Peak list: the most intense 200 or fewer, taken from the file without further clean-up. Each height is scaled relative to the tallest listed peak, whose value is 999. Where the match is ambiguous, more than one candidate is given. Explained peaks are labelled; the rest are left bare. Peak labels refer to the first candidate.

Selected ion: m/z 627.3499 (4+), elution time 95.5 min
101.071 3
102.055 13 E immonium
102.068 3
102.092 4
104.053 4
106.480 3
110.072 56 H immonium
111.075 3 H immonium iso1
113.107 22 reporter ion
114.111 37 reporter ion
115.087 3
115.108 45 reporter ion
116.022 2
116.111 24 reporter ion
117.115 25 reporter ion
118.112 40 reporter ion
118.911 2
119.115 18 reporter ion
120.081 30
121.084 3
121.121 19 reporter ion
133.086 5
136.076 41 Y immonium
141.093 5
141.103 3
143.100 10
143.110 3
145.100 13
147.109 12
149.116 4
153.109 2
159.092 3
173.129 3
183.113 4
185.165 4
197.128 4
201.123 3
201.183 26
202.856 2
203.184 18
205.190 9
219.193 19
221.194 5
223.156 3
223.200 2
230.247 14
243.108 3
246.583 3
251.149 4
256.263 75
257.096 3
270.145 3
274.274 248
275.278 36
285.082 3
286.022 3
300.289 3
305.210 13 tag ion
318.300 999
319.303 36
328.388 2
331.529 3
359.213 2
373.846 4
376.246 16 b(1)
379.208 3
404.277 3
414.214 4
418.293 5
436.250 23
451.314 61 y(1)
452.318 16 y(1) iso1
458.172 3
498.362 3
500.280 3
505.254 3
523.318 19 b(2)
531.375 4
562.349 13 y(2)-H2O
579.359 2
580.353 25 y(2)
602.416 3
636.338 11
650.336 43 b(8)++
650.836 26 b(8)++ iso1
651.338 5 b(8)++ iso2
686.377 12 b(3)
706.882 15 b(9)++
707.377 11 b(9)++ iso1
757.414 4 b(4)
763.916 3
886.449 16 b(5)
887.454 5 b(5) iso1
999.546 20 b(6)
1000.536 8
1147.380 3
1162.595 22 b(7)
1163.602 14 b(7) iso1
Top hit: (+304.21)-AFYAELYHIISSNLEK(+304.21)
Conf.: 99%
Elemental formula: C103[13C]14H180N26[15N]2O32
Matched intensity: 28%
Bonds covered: 11 of 15
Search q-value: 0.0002
Protein: Proteasome activator complex subunit 2 (PSME2, Q9UL46)
Taxon: Homo sapiens
Precursor neutral mass: 2505.370 Da

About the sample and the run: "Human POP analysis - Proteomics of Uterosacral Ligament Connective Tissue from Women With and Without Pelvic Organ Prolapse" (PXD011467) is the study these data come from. The analysed material came from Homo sapiens. Proteolytic enzyme: trypsin. For these measurements the instrument was Q Exactive.